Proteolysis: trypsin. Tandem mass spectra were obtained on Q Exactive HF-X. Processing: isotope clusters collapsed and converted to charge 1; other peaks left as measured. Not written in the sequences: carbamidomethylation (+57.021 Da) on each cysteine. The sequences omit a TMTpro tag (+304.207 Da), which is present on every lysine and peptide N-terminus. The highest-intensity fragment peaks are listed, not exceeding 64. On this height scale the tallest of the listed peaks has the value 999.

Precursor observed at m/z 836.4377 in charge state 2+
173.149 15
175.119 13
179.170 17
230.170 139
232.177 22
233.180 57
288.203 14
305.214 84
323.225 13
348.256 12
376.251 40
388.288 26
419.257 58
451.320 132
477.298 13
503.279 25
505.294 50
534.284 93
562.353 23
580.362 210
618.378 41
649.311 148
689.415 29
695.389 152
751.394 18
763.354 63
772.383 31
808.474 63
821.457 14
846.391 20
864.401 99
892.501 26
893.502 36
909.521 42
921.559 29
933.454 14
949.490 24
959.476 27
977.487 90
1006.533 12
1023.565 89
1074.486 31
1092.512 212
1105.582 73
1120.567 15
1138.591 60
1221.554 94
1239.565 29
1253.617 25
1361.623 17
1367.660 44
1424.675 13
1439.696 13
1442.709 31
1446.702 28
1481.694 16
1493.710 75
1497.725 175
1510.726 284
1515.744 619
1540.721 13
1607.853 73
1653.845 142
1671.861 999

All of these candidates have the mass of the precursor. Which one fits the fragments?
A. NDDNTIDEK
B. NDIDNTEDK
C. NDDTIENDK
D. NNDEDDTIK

NDDNTIDEK, listed as A.

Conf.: 0.99
Peak identities:
305.214,cleaved tag
419.257,b1
451.320,y1
503.279,y6-H2O++
534.284,b2
562.353,y2-H2O
580.362,y2
649.311,b3
695.389,y3
763.354,b4
808.474,y4
846.391,b5-H2O
864.401,b5
892.501,y5-NH3
909.521,y5
949.490,a6
959.476,b6-H2O
977.487,b6
1006.533,y6-NH3
1023.565,y6
1092.512,b7
1138.591,y7
1221.554,b8
1253.617,y8
1671.861,precursor